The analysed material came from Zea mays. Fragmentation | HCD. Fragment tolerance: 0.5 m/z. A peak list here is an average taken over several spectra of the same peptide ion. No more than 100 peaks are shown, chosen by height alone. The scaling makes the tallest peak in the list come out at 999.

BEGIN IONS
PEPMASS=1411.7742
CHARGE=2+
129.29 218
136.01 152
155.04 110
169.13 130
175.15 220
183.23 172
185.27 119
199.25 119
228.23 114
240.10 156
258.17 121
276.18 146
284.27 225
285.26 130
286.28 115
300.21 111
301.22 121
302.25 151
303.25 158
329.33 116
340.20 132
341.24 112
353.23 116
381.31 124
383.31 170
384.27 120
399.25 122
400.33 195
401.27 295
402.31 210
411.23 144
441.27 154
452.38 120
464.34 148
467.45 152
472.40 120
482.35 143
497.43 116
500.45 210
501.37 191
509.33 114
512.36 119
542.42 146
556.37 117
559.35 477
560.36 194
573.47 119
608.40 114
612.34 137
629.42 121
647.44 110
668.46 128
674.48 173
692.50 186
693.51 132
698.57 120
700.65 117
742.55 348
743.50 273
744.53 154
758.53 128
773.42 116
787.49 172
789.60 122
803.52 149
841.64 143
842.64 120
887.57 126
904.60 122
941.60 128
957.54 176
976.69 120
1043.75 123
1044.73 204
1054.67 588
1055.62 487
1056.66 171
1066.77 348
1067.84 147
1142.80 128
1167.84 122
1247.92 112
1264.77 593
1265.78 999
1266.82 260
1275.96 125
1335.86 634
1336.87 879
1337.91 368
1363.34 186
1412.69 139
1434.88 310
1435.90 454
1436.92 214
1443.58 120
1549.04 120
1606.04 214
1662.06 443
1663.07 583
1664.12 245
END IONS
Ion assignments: 303.25 -> y3; 559.35 -> y5; 674.48 -> y6; 787.49 -> y7; 1054.67 -> y10; 1167.84 -> y11; 1264.77 -> y12; 1335.86 -> y13; 1434.88 -> y14; 1662.06 -> y17; 302.25 -> b3; 401.27 -> b4; 500.45 -> b5; 647.44 -> b6; 904.60 -> b8; 228.23 -> y2-H2O; 284.27 -> b3-H2O; 383.31 -> b4-H2O; 482.35 -> b5-H2O; 629.42 -> b6-H2O; 758.53 -> b7-NH3; 887.57 -> b8-NH3; 472.40 -> a5; 175.15 -> y1 or a2; 957.54 -> y9 or b9-H2O; 560.36 -> y5 M+1; 1055.62 -> y10 M+1
Peptide call: TTVVVFQEASVGGLVAPLPGLLDQQGAR
P(correct): 99%
Modified residues: none; Chemical formula: C126H208N34O39; Theoretical neutral mass: 2821.5338 Da; Backbone bonds with an ion: 15 of 27; Residues the ladder does not order: T1-V3, Q7-E8, A9-V11, G12-L14, P19-L21, G26-R28